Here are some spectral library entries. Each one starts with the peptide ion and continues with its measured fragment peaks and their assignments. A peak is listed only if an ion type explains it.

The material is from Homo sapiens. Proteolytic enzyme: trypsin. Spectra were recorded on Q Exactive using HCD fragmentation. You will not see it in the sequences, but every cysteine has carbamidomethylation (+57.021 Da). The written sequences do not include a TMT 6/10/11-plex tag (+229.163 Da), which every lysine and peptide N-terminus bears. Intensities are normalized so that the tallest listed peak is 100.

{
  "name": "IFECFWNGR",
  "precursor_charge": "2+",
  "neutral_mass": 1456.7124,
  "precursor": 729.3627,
  "Mz": [120.081, 158.092, 159.091, 175.119, 230.170, 315.259, 329.156, 343.254, 490.323, 619.366, 779.394, 839.361, 898.468, 926.463, 1115.471],
  "i": [32, 10, 20, 16, 100, 22, 7, 21, 12, 14, 18, 10, 11, 11, 25],
  "assignment": ["Imm-F", "y1-NH3", "Imm-W", "y1", "whole tag", "a1", "y3-NH3", "b1", "b2", "b3", "b4", "y6", "a5", "b5", "y8"]
}
Reliability: 0.99

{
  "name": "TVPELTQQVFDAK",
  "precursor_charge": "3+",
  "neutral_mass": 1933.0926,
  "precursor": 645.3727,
  "Mz": [120.081, 230.114, 230.170, 257.124, 331.218, 358.173, 376.276, 402.292, 430.286, 447.313, 562.340, 628.388, 656.382, 709.409, 741.471, 769.466, 808.476, 852.503, 870.513, 998.573],
  "i": [12, 15, 47, 8, 22, 9, 46, 9, 74, 73, 39, 15, 100, 75, 13, 50, 19, 12, 24, 8],
  "assignment": ["Imm-F", "internal TQ", "whole tag", "internal QQ", "b1", "internal TQQ", "y1", "a2", "b2", "y2", "y3", "a4", "b4", "y4", "a5", "b5", "y5", "b6-H2O", "b6", "b7"]
}
Reliability: 0.99

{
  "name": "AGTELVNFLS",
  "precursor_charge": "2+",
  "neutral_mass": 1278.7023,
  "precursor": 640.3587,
  "Mz": [120.081, 201.123, 214.119, 219.134, 230.170, 234.124, 262.119, 273.213, 301.207, 358.229, 361.188, 431.280, 441.266, 459.277, 560.324, 588.319, 673.408, 683.395, 701.403, 772.476, 800.471, 886.520, 914.514, 1033.590, 1061.586],
  "i": [54, 1, 8, 4, 8, 10, 6, 2, 6, 3, 1, 2, 2, 7, 8, 89, 15, 4, 100, 6, 46, 6, 56, 3, 3],
  "assignment": ["Imm-F", "y2-H2O", "internal VN", "y2", "whole tag", "internal NF-CO", "internal NF", "a1", "b1", "b2", "internal VNF", "a3", "b3-H2O", "b3", "a4", "b4", "a5", "b5-H2O", "b5", "a6", "b6", "a7", "b7", "a8", "b8"]
}
Reliability: 0.99

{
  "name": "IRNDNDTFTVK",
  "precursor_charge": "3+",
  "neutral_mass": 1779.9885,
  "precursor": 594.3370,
  "Mz": [120.081, 230.170, 250.181, 315.260, 343.255, 364.716, 376.276, 421.738, 475.344, 479.251, 482.329, 529.776, 576.392, 588.664, 603.310, 644.829, 711.398, 723.460, 824.510, 940.468, 957.494],
  "i": [31, 91, 8, 11, 17, 67, 100, 12, 38, 91, 10, 13, 51, 13, 9, 11, 10, 23, 22, 14, 21],
  "assignment": ["Imm-F", "whole tag", "b2²⁺", "a1", "b1", "b4²⁺", "y1", "b5²⁺", "y2", "b6²⁺", "b2-NH3", "b7²⁺", "y3", "precursor-NH3³⁺", "b8²⁺", "b9-H2O²⁺", "b4-NH3", "y4", "y5", "b6-NH3", "b6"]
}
Reliability: 0.99